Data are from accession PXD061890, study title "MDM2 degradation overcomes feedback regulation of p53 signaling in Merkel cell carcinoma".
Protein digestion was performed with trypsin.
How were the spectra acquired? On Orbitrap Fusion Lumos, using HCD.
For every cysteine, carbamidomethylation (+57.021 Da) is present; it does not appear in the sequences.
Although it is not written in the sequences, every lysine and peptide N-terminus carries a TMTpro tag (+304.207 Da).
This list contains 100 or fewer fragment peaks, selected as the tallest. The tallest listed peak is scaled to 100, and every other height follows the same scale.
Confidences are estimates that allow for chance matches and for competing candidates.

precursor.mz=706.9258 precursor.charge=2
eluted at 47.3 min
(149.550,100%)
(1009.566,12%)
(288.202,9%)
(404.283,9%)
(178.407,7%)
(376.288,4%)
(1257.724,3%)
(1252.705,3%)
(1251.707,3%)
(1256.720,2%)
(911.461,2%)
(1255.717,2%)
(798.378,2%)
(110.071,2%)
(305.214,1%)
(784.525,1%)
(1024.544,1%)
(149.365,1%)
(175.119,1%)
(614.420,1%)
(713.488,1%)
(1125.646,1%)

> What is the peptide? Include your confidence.
VPLVAPEDLR, near certain

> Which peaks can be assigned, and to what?
175.119 is y1 | 288.202 is y2 | 305.214 is cleaved tag | 376.288 is a1 | 404.283 is b1 | 614.420 is b3 | 713.488 is b4 | 784.525 is b5 | 1009.566 is y9 | 1125.646 is b8

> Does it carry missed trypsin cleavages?
None.

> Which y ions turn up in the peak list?
y1, y2 and y9.

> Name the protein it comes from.
Protein arginine N-methyltransferase 5 (PRMT5, O14744), residues 155 to 164.

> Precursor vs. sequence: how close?
Calculated m/z: 706.9253; error: +0.8 ppm.